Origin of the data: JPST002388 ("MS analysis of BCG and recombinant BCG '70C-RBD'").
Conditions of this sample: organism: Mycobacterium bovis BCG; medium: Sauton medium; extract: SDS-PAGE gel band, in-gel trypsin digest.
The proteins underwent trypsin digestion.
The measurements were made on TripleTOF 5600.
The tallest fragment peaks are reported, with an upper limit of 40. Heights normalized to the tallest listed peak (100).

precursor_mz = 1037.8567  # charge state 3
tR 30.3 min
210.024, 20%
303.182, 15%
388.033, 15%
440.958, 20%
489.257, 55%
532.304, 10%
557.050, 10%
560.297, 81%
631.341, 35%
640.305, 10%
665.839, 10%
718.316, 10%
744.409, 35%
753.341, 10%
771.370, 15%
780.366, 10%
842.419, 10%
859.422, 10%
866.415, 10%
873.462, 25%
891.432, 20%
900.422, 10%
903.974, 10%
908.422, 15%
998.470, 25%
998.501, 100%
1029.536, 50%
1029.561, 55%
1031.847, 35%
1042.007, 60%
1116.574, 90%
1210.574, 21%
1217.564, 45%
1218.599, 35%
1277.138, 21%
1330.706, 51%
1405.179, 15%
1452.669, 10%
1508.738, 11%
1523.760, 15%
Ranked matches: {"IDIAFNNAGISPPEDNLIENTELAAWQR": 0.90}
Modified residues: none
Monoisotopic mass: 3110.5309 Da
Error: +5.6 ppm
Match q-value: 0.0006
Observed mass: 3110.548 Da
Order not fixed by the main ion series: I1-F5, N6-A8, G9-I10, P12-L17, I18-T21, Q27-R28
Matched peaks: 303.182 = y2; 489.257 = y3; 560.297 = b5; 631.341 = y5; 665.839 = y11++; 744.409 = y6; 771.370 = b7-NH3; 842.419 = b8-NH3; 859.422 = b8; 873.462 = y7; 998.501 = y17++; 1029.536 = b10; 1031.847 = precursor-H2O+++; 1042.007 = y18++; 1116.574 = b11; 1210.574 = y22-H2O++